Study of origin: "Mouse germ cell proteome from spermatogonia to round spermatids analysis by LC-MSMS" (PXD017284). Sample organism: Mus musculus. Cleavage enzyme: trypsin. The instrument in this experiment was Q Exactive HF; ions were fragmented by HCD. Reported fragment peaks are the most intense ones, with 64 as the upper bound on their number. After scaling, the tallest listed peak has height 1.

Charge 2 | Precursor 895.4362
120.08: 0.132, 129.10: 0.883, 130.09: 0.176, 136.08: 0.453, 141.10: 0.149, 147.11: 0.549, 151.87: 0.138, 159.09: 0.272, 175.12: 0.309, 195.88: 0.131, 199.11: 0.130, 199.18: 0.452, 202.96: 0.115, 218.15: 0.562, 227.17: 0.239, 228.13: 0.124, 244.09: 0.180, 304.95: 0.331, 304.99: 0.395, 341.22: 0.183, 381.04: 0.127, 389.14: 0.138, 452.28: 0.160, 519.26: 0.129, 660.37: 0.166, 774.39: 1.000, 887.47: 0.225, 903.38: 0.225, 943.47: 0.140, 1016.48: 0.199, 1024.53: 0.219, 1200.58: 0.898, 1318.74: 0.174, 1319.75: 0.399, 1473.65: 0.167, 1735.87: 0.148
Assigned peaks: y1 +K (147.11), y2 +A (218.15), y8 (774.39), y9 +L (887.47), y10 +H (1024.53), b3 +WSD (389.14), b8 (1016.48), b13 (1473.65), y1-H2O (129.10), y1-NH3 (130.09), Imm-Y (136.08), Imm-W (159.09)
Possible identities:
#1 WSDYTLHLPTGSDVAK	0.90
Elemental formula: C81H120N20O26
Monoisotopic mass: 1788.8683 Da
Precursor mass error: -5.8 ppm
Bonds covered: 7 of 15
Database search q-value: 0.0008
Protein: Transmembrane protein 168 (Tmem168, Q91VX9)
Protein's organism: Mus musculus
Neutral mass: 1788.858 Da
Stretches of unproven order: W1-D3, Y4-L6, P9-D13